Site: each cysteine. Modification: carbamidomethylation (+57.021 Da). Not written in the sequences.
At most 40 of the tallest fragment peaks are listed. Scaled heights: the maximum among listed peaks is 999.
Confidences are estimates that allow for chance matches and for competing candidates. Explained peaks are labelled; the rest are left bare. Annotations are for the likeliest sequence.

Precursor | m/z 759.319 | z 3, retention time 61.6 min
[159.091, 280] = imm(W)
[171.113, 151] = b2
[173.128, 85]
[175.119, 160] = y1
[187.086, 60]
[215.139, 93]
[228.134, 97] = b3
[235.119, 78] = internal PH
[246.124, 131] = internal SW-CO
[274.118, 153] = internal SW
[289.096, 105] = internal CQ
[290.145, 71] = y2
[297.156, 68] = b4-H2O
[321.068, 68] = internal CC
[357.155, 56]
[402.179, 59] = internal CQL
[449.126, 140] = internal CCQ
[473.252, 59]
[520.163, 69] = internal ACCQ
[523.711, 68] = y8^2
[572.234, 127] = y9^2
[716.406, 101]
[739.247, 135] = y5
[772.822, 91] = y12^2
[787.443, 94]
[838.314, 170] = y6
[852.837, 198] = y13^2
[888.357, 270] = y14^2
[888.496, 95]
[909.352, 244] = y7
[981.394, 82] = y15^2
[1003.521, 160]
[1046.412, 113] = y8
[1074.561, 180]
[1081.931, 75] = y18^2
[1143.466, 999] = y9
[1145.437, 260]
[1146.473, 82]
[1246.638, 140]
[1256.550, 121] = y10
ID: LGGSWACCQLPHAVCCEDR
Confidence: high, 99%
Modified residues: only the fixed ones
Species: Homo sapiens

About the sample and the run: Source organism: Homo sapiens. Experimental condition: material: cells; genotype: wild type EGFR; extract: EGFR immunoprecipitate; method: AP-MS, Q Exactive. Ions fragmented via HCD.